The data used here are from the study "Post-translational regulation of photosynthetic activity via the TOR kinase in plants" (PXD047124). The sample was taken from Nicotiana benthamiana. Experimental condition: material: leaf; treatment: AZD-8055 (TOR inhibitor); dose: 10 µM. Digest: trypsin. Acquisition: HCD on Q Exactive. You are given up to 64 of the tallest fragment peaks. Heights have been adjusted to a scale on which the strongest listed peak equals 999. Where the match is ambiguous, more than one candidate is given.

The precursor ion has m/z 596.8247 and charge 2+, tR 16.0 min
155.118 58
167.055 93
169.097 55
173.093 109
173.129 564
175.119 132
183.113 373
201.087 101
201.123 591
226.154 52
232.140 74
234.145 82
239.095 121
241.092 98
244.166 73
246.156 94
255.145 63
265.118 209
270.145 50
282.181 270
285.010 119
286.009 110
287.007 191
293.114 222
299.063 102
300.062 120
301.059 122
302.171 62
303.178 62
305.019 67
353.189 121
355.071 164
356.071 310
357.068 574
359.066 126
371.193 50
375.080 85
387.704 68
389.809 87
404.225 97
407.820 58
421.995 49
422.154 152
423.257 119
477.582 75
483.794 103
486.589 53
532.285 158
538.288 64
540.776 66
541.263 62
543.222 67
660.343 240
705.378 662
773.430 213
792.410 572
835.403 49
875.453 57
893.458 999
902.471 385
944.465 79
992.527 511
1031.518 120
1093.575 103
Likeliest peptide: VTVTSPSTSSVK
ID confidence: 0.90
Calculated mass: 1191.6347 Da
Mass error: +0.1 ppm
Explained intensity: 45%
Bond coverage: 5 of 11
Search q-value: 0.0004
Observed mass: 1191.635 Da
Assigned peaks:
mz,ion
705.38,y7
353.19,y7²⁺
792.41,y8
893.46,y9
992.53,y10
1093.58,y11
201.12,b2
387.70,y8-H2O²⁺
875.45,y9-H2O
538.29,y11-H2O²⁺
183.11,b2-H2O
282.18,b3-H2O
173.13,a2
302.17,internal TVT